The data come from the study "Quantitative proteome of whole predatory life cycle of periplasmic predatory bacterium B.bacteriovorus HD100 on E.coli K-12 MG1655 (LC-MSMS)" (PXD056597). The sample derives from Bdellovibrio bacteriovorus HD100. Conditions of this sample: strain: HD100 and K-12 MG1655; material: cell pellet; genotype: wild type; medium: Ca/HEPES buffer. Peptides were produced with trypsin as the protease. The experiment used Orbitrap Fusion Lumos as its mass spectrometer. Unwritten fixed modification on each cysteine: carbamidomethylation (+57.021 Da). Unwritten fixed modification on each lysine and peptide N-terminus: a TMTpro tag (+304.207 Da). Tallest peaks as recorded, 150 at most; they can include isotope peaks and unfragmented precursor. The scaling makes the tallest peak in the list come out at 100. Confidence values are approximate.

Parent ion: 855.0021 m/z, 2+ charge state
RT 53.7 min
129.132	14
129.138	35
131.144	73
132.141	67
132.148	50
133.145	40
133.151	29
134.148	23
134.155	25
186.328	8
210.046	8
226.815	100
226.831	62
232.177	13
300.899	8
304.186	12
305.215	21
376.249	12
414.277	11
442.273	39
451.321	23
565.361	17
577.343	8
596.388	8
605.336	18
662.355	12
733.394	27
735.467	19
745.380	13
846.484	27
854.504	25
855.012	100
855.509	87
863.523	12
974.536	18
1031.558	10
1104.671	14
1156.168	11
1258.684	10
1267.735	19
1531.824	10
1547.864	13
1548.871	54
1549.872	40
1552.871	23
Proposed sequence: HYGALQGLNK
Assignment confidence: high
Modified residues: only the fixed ones
Theoretical neutral mass: 1707.9917 Da
Precursor error: -1.2 ppm
Cleavages seen: 9 of 9
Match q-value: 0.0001
Taxon: Bdellovibrio bacteriovorus
Ions assigned:
131.144,reporter ion
132.141,reporter ion
132.148,reporter ion
133.145,reporter ion
442.273,b1
129.138,reporter ion
133.151,reporter ion
846.484,b5
733.394,b4
134.155,reporter ion
134.148,reporter ion
451.321,y1
305.215,tag ion
1267.735,y9
735.467,y4
605.336,b2
974.536,b6
565.361,y2
1104.671,y8
129.132,reporter ion
863.523,y5
662.355,b3
414.277,a1
1031.558,b7
1258.684,b9
577.343,a2